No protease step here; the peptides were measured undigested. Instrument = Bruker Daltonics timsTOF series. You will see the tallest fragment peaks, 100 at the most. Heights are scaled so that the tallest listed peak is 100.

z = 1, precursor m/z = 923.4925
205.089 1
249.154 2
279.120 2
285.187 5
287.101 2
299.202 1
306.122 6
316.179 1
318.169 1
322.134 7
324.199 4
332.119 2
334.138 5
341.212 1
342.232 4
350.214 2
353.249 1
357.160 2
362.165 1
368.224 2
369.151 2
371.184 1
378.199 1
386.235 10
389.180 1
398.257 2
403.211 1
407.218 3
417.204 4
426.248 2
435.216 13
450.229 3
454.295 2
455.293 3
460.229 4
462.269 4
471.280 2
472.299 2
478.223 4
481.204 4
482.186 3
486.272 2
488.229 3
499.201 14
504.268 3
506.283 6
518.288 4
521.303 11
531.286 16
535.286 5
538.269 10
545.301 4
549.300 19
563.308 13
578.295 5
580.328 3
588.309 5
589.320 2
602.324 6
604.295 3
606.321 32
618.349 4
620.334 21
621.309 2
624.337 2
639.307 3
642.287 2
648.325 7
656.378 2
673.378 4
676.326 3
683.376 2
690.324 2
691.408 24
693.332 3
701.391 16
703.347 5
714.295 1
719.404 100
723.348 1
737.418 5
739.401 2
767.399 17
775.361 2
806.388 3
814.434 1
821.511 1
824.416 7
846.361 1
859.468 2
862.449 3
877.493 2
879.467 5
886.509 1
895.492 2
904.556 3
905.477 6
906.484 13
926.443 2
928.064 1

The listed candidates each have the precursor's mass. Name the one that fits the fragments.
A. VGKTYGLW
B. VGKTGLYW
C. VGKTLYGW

Selected: A, VGKTYGLW. The counts of b and y ions that match are 11 for A, 8 for B and 8 for C.

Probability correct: 99%
Fragment matches: {"205.089": "y1", "318.169": "y2", "538.269": "y4", "639.307": "y5", "767.399": "y6", "824.416": "y7", "285.187": "b3", "386.235": "b4", "549.300": "b5", "606.321": "b6", "719.404": "b7", "621.309": "y5-H2O", "806.388": "y7-H2O", "368.224": "b4-H2O", "531.286": "b5-H2O", "588.309": "b6-H2O", "701.391": "b7-H2O", "521.303": "a5", "691.408": "a7", "905.477": "prec-H2O", "906.484": "prec-NH3", "322.134": "TYG internal", "435.216": "TYGL internal", "450.229": "GKTY internal", "589.320": "b6-H2O isotope"}